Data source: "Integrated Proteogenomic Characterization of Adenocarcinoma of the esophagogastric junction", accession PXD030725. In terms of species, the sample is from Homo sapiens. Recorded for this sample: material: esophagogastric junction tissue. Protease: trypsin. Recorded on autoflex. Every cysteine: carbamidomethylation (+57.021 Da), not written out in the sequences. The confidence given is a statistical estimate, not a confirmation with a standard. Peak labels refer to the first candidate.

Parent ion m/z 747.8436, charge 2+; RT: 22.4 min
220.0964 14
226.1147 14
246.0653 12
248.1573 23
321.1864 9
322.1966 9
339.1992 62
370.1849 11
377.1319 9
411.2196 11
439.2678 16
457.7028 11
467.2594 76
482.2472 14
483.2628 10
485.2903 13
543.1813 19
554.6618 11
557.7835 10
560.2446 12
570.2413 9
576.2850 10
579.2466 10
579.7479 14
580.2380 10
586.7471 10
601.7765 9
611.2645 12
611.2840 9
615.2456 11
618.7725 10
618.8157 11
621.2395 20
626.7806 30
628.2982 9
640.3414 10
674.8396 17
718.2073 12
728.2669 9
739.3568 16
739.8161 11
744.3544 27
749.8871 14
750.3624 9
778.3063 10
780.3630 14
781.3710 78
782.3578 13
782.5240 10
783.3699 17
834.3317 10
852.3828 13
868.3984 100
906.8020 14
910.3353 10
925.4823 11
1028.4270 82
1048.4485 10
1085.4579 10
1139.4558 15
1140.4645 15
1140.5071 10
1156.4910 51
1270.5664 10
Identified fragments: 248.1573 y2 | 411.2196 y3 | 781.3710 y7 | 868.3984 y8 | 1028.4270 y9 | 1156.4910 y10 | 226.1147 b3 | 339.1992 b4 | 467.2594 b5 | 1139.4558 y10-17 | 570.2413 y10-17(2+) | 626.7806 y11-17(2+) | 321.1864 b4-18 | 1140.4645 y10-17 13C
Suggested sequence: [+26.0157]-AGALQCSPSDAYTK 90%
Calculated mass: 1493.6820 Da
Mass error: -6.3 ppm
Explained intensity: 49%
Bond coverage: 7 of 13
Protein match: Talin-1 (TLN1, Q9Y490)
Residues: 1934-1947
Taxon: Homo sapiens
Order not shown by the fragments: A1-A3, P8-A11, T13-K14